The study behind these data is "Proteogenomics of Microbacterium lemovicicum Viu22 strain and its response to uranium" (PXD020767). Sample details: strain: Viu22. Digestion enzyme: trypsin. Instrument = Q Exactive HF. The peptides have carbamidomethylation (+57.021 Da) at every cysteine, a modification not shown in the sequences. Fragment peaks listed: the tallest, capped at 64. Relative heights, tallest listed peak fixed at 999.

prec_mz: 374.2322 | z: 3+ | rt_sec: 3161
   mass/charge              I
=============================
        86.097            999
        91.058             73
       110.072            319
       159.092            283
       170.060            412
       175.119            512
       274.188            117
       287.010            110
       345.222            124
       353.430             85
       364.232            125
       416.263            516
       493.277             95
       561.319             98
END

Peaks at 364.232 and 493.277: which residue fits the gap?
Measured gap 129.045 versus residue mass 129.043: a match to glutamate (E).

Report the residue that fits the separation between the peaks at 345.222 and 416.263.
For a gap of 71.041, the match is alanine (A), with residue mass 71.037.

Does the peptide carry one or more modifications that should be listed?
No, none to report.

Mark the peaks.
  175.119 y1
  274.188 y2
  345.222 y3
  416.263 y4
  364.232 b3
  493.277 b4
  86.097 imm(L/I)
  110.072 imm(H)

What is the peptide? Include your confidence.
LLHEVIAAVR [very high]

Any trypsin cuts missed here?
Zero missed sites.

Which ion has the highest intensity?
Identity of m/z 86.097: imm(L/I) - the immonium ion of leucine or isoleucine.